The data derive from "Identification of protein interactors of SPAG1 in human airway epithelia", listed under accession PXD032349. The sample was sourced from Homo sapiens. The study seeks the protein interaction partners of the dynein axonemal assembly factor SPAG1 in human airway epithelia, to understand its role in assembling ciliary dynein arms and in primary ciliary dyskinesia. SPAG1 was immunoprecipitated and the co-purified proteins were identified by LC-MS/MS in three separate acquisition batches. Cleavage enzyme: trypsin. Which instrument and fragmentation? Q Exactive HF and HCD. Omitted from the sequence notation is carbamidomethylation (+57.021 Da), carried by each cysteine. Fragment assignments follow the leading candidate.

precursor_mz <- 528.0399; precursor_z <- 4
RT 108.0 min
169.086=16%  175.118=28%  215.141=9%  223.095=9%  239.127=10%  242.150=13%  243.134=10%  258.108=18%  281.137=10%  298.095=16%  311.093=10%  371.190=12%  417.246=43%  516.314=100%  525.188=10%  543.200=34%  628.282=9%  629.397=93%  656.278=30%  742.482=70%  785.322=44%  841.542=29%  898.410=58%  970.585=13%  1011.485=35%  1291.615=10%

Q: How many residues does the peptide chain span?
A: It has 18 residues.

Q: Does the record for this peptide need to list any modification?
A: No, none to report.

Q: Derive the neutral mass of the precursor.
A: A neutral mass of 2108.130 Da follows from (m/z − 1.00728) × 4.

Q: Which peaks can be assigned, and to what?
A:
y1 175.12
y3 417.25
y4 516.31
y5 629.40
y6 742.48
y7 841.54
y8 970.59
b2 298.10
b5 543.20
b6 656.28
b7 785.32
b8 898.41
b9 1011.49
b5-H2O 525.19
a6 628.28
int LQ 242.15
int LE 243.13
int QE 258.11
int LQE 371.19

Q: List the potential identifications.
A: CHSSALELLQEVIIVLER - confident, 99%

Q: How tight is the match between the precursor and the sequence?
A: Against the calculated m/z of 528.0398, the error is +0.2 ppm.

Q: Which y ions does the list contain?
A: y1, y3, y4, y5, y6, y7 and y8.